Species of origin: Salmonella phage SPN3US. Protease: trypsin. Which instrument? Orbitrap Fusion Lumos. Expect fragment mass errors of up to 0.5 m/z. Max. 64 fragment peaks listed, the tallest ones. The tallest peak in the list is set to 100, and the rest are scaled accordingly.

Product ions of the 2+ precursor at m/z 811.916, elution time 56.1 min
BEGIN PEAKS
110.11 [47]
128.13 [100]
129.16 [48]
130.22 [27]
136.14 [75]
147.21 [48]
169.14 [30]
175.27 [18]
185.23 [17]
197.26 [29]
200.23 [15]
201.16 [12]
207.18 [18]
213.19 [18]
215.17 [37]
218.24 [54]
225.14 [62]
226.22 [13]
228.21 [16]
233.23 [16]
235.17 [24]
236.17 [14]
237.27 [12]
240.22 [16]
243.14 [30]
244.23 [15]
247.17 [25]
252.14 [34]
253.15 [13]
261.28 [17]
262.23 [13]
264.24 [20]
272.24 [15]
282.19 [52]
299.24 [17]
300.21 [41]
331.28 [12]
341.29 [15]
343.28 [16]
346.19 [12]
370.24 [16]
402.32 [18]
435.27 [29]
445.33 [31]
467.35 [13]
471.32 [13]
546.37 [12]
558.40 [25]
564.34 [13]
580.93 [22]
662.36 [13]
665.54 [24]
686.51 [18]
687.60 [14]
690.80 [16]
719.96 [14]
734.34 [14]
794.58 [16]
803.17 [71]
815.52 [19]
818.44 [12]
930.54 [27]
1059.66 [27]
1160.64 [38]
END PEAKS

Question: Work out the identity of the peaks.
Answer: 147.21: y1, 218.24: y2, 331.28: y3, 445.33: y4, 558.40: y5, 686.51: y6, 815.52: y7, 930.54: y8, 1059.66: y9, 1160.64: y10, 662.36: y11++, 243.14: b2, 300.21: b3, 564.34: b5, 200.23: y2-H2O, 225.14: b2-H2O, 282.19: b3-H2O, 546.37: b5-H2O, 128.13: a1, 215.17: a2, 272.24: a3, 435.27: a4, 580.93: y10++ or b10-H2O++, 803.17: precursor-H2O++, 136.14: imm(Y)

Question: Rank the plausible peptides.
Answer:
* [Acetyl]-LSGYTEDEKLNIAK, probability 90%

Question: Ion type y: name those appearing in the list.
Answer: y1, y2, y3, y4, y5, y6, y7, y8, y9, y10 and y11.

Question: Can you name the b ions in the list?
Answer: b2, b3 and b5.

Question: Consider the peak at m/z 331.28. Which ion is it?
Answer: Assignment for m/z 331.28: y3, i.e. the last 3 residues (IAK), charge 1+.